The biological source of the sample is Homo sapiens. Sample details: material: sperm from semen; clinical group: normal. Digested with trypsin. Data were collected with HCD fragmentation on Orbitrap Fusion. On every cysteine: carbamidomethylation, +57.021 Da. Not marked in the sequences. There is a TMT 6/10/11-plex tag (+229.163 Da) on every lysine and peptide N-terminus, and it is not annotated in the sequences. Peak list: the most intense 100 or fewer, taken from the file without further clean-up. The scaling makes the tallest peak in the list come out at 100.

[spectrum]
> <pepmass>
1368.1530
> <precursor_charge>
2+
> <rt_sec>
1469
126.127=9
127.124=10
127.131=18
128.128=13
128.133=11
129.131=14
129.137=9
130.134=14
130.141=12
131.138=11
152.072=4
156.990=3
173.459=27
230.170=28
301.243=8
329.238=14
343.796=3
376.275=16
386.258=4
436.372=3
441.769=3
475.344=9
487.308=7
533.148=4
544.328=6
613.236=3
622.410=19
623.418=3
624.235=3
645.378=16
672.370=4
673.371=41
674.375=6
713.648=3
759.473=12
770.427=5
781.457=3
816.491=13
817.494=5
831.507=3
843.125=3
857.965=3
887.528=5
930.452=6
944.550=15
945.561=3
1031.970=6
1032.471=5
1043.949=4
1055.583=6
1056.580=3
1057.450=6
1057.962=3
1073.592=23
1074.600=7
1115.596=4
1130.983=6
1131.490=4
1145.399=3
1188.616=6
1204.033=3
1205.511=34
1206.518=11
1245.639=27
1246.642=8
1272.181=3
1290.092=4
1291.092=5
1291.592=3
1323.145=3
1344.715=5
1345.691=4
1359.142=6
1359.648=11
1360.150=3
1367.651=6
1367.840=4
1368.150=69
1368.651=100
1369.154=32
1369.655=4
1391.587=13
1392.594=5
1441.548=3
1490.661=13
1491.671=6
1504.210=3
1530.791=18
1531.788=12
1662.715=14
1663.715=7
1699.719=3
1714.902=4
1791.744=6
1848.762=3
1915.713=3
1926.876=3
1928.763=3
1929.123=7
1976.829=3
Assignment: VGTGEPCCDWVGDEGAGHFVK
Confidence: high
Modifications: only the fixed ones
Molecular formula: C113[13C]8H181N29[15N]2O37S2
Precursor error: +1.1 ppm
Species: Homo sapiens
Residues the ladder does not order: C8-D9
Annotated peaks: precursor(2+) 13C at 1368.651 | precursor(2+) at 1368.150 | b5 at 673.371 | b9 at 1205.511 | precursor(2+) 13C2 at 1369.154 | tag ion at 230.170 | y10 at 1245.639 | y8 at 1073.592 | y3 at 622.410 | reporter ion at 127.131 | y12 at 1530.791 | y1 at 376.275 | a5 at 645.378 | y7 at 944.550 | reporter ion at 129.131 | reporter ion at 130.134 | b1 at 329.238 | b13 at 1662.715 | y5 at 816.491 | b11 at 1490.661 | reporter ion at 128.128 | b10 at 1391.587 | y12 13C at 1531.788 | reporter ion at 130.141 | y4 at 759.473 | precursor-NH3(2+) at 1359.648 | reporter ion at 131.138 | reporter ion at 128.133 | b9 13C at 1206.518 | reporter ion at 127.124 | reporter ion at 126.127 | reporter ion at 129.137 | y2 at 475.344 | y10 13C at 1246.642 | a1 at 301.243 | b13 13C at 1663.715 | b3 at 487.308 | y8 13C at 1074.600 | b4 at 544.328 | y9 at 1188.616 | b5 13C at 674.375 | y8-H2O at 1055.583 | precursor-H2O(2+) at 1359.142 | b11 13C at 1491.671 | b18(2+) at 1057.450 | b14 at 1791.744 | b19(2+) at 1130.983 | y16(2+) at 1031.970 | b7 at 930.452 | y11 at 1344.715 | y6 at 887.528 | b10 13C at 1392.594 | y16(2+) 13C at 1032.471 | y5 13C at 817.494 | b6 at 770.427 | b19(2+) 13C at 1131.490 | internal PCCD at 533.148 | b2 at 386.258 | precursor(2+) 13C3 at 1369.655 | b15 at 1848.762 | y7 13C at 945.561 | precursor-NH3(2+) 13C at 1360.150 | b17 at 1976.829 | y20(2+) at 1204.033 | y3 13C at 623.418 | y8-H2O 13C at 1056.580